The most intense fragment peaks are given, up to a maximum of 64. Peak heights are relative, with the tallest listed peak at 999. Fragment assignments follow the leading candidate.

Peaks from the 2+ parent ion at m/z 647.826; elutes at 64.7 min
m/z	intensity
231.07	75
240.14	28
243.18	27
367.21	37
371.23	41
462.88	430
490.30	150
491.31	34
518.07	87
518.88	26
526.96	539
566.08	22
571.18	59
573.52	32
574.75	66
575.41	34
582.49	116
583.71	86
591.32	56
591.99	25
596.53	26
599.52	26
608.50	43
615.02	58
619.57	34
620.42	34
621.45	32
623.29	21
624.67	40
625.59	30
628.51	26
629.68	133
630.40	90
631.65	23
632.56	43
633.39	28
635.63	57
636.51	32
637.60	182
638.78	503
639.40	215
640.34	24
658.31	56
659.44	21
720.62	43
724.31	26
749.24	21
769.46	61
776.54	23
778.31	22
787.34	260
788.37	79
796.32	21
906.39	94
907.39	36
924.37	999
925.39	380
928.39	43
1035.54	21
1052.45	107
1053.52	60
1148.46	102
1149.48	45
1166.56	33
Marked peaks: y3 +GYK at 367.21, y5 +GF at 571.18, y6 +S at 658.31, y7 +E at 787.34, y8 +H at 924.37, y8 2+ at 462.88, y9 +K at 1052.45, y9 2+ at 526.96, y10 2+ +E at 591.32, b2 +IE at 243.18, b3 +K at 371.23, b6 +HES at 724.31, b8 +GF at 928.39, b10 +GY at 1148.46, y8-H2O at 906.39, y10-H2O 2+ at 582.49, b4-H2O at 490.30, precursor-H2O 2+ at 638.78, y6 isotope at 659.44, y7 isotope at 788.37, y8 isotope at 925.39, y9 isotope at 1053.52, b10 isotope at 1149.48
Proposed sequence: IEKHESGFGYK
How sure: 0.99
Other possibilities: n/a
Modifications: none | Chemical formula: C59H87N15O18 | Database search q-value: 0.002 | Observed mass: 1293.637 Da | Order taken from the database: G7-F8, G9-Y10

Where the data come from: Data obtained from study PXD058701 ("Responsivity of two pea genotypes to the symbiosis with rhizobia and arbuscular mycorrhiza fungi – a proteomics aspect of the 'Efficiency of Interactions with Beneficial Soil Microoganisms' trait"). Sample species: Lathyrus oleraceus. The sample: strain: k-8274 (cv. Vendevil, highly responsive); material: root; treatment: Rhizobium leguminosarum bv. viciae RCAM 1026 + arbuscular mycorrhizal fungi; time: 4 weeks growth; medium: non-sterile soil. Proteins were digested with trypsin. Precursors were fragmented using CID; instrument: LTQ Orbitrap. Fragment tolerance: 0.5 m/z.